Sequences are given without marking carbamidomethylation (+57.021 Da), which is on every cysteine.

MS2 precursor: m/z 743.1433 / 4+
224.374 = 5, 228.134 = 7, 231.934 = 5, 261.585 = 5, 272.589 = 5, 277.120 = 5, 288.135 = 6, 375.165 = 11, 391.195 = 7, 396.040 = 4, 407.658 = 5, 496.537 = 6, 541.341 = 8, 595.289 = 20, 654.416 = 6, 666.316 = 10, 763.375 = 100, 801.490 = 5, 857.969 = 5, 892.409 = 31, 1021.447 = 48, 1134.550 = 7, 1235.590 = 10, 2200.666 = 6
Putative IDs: {"SIVQLLFETSLLVSGFTIEEPAGFSER": 0.90}
Molecular formula: C136H213N31O43 | Calculated mass: 2968.5434 Da | Error: +0.2 ppm | Matched intensity: 81% | Cleavages seen: 11 of 26 | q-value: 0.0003
Labelled peaks: 763.38 -> y7+; 1021.45 -> y9+; 892.41 -> y8+; 595.29 -> y5+; 666.32 -> y6+; 1235.59 -> y11+; 541.34 -> b5+; 391.20 -> y3+; 1134.55 -> y10+; 228.13 -> internal-VQ; 654.42 -> b6+; 801.49 -> b7+; 277.12 -> internal-FE

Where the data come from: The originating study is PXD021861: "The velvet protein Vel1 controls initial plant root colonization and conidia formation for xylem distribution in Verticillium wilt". The biological material was derived from Verticillium dahliae JR2. The digest was prepared with trypsin. The mass spectrometer used for acquisition was Q Exactive HF. The software merged each recognised isotope cluster into one peak at charge 1.